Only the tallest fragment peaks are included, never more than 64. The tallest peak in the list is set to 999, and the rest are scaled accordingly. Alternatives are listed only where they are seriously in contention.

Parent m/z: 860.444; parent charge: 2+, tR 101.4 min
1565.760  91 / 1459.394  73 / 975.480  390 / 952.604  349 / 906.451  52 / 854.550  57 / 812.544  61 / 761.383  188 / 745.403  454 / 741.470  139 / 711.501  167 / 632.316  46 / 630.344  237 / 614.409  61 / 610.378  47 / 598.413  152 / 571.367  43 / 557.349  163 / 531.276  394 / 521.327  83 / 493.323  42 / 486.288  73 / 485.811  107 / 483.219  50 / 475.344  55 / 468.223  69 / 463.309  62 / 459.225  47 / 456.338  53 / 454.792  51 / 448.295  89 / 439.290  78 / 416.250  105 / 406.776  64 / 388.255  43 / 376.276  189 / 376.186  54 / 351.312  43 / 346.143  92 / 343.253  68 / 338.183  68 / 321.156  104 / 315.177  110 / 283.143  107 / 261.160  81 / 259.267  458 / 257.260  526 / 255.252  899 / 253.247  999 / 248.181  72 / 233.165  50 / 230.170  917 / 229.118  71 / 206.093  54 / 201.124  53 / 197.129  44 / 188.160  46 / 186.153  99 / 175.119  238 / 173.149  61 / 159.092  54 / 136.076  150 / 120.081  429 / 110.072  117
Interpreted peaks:
- intact tag, 230.17
- y5, 745.40
- immonium F, 120.08
- b2, 531.28
- b6, 975.48
- y1, 175.12
- b3, 630.34
- b4, 761.38
- immonium Y, 136.08
- b1, 416.25
- y2-NH3, 321.16
- int(DVM), 346.14
- y3-NH3, 468.22
- y2, 338.18
- int(DLF), 376.19
- immonium W, 159.09
- int(MVDL), 459.23
- y4, 632.32
- a1, 388.26
Best hit: (tmt)-WDVMVDLFFYR, 99%
PTMs: a TMT 6/10/11-plex tag on the N-terminus | Formula: C81[13C]4H119N16[15N]O19S | Share of listed intensity explained: 39% | Bond coverage: 8 of 10 | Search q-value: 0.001 | Order taken from the database: V5-D6

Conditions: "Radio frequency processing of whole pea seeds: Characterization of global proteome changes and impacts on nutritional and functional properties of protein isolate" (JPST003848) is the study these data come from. The sample was sourced from Lathyrus oleraceus subsp. oleraceus. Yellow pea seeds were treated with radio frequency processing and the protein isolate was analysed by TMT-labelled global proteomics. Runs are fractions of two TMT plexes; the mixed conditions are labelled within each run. Protein isolate from pea seeds, TMT labelling, fractionation into 8 fractions per plex, LC-MS/MS on Q Exactive. Sample conditions: material: seed protein isolate. The digesting enzyme was trypsin. Instrument | Q Exactive.